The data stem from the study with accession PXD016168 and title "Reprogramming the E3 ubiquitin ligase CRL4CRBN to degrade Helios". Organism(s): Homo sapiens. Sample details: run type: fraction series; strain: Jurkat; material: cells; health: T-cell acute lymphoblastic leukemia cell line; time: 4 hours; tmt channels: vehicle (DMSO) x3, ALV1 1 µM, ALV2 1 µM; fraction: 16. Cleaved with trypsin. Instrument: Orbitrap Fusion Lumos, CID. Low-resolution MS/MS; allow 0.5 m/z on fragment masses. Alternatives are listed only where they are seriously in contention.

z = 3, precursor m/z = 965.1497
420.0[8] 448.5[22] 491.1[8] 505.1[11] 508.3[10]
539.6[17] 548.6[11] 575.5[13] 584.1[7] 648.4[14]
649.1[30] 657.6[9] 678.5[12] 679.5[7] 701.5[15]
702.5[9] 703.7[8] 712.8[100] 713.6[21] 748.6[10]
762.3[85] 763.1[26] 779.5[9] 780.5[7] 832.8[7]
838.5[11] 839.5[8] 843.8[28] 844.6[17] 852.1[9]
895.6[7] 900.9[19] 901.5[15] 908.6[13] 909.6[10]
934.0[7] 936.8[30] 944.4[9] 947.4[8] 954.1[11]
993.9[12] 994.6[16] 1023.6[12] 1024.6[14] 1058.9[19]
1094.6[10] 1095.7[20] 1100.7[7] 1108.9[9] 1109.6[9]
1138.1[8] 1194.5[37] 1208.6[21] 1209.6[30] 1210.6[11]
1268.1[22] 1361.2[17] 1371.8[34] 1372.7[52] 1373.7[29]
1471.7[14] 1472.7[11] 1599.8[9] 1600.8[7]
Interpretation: [+229.1629]-SLAAEHGLSAEQVYNADETGLFWR
Probability: 99%
Formula: C126[13C]4H194N33[15N]O41; Monoisotopic mass: 2892.4245 Da; Precursor mass error: +0.9 ppm; Matched intensity: 45%; Protein's organism: Homo sapiens; Observed mass: 2892.427 Da
Peak labels: y(3) at 508.3; y(5) at 678.5; y(6) at 779.5; y(7) at 908.6; y(8) at 1023.6; y(9) at 1094.6; y(10) at 1208.6; y(11) at 1371.8; b(5) at 701.5; b(6) at 838.5; b(6)(2+) at 420.0; b(7) at 895.6; b(7)(2+) at 448.5; b(8)(2+) at 505.1; b(9) at 1095.7; b(9)(2+) at 548.6; b(10)(2+) at 584.1; b(11)(2+) at 648.4; b(12)(2+) at 712.8; b(13)(2+) at 762.3; b(14)(2+) at 843.8; b(15)(2+) at 900.9; b(17)(2+) at 993.9; b(19)(2+) at 1108.9